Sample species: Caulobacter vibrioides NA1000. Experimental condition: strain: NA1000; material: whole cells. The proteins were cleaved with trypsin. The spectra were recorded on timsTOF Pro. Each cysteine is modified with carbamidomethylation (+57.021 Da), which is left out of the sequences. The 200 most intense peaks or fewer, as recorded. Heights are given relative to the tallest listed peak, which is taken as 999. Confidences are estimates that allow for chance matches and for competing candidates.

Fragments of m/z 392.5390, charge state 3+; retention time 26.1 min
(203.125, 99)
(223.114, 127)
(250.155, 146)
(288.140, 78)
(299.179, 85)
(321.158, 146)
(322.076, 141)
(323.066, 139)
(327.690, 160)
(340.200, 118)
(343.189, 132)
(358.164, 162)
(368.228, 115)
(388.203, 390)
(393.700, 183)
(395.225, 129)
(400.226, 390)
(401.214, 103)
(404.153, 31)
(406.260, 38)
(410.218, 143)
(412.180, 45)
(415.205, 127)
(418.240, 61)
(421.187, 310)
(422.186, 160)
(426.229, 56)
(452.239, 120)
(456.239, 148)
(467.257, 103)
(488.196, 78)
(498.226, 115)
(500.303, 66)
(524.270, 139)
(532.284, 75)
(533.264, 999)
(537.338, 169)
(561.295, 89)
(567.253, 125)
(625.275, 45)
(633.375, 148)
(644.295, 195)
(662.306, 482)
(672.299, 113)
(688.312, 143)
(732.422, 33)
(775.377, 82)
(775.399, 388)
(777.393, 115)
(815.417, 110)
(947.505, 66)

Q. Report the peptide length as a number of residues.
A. Its length is 10 residues.

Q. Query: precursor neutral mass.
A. 1174.595 Da, found by subtracting 1.00728 from the m/z and multiplying the difference by 3.

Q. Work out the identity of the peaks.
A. 203.125 [a_2]; 288.140 [b_3]; 358.164 [int LED]; 388.203 [y_6²⁺]; 400.226 [y_3-H2O]; 401.214 [y_3-NH3]; 418.240 [y_3]; 488.196 [int EDKD]; 533.264 [y_4]; 644.295 [y_5-H2O]; 662.306 [y_5]; 775.399 [y_6]

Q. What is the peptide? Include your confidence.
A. MVGILEDKDR (very high, 99%)

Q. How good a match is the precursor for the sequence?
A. theoretical_mz=392.5411; error=-5.5 ppm.

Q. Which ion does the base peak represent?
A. The ion at m/z 533.264 is y_4, corresponding to the last 4 residues (DKDR), charge 1+.

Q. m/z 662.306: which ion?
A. m/z 662.306 is identified as y_5, representing the last 5 residues (EDKDR), charge 1+.